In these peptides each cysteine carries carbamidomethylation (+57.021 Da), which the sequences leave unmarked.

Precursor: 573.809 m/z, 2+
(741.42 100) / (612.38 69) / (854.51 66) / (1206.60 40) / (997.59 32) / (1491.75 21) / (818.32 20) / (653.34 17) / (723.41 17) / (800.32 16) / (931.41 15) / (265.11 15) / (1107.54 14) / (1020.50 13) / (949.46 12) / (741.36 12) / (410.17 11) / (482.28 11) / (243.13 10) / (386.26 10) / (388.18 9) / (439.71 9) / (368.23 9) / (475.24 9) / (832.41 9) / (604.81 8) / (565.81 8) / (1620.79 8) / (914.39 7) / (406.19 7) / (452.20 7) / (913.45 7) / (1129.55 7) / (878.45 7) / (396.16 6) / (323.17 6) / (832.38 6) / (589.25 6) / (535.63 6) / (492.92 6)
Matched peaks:
612.38	y5
741.42	y6
854.51	y7
406.19	b3
368.23	y3-NH3
723.41	y6-H2O
388.18	b3-H2O
265.11	a2
243.13	int(IE)
Sequence: EYIEINPLR
Certainty: highly likely
Modifications: none; Monoisotopic mass: 1145.6081 Da; Cleavages seen: 3 of 8; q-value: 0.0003; Source protein: Glutathione S-transferase theta-4 (Gstt4, Q9D4P7); Precursor neutral mass: 1145.603 Da

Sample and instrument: The analysed material came from Mus musculus. Experimental condition: material: sperm from caudal epididymis; time: 8 weeks old; multiplexed genotypes: Tmem232 knockout and wild type. Enzymatic digestion was performed using trypsin. Acquisition was done on timsTOF Pro. Processing: isotope clusters collapsed and converted to charge 1; other peaks left as measured.